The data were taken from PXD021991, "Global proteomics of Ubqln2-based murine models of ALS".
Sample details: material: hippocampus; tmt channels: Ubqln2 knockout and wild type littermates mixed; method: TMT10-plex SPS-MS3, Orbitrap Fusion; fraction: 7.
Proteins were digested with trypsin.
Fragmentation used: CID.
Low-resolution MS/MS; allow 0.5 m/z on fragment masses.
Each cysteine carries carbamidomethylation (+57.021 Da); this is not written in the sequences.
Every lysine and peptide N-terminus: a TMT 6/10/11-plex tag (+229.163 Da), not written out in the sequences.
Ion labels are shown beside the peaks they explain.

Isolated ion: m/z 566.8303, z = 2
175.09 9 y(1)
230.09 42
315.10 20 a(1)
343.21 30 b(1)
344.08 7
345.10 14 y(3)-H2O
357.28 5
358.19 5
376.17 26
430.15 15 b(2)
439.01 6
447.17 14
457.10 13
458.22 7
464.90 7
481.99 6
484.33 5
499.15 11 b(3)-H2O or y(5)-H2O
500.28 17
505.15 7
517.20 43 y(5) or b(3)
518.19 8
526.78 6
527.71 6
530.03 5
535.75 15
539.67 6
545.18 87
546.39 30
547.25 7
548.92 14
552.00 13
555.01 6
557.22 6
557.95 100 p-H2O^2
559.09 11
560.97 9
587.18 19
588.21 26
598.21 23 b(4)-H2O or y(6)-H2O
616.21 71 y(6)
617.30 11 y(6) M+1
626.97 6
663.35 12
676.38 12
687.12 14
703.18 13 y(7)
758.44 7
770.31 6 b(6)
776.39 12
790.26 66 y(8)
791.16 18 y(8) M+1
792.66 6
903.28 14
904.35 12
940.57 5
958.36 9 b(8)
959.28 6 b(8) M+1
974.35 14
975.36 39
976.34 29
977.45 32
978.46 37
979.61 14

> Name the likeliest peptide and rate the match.
* ISSVPGTSR, probability 98%

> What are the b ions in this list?
b1, b2, b6 and b8.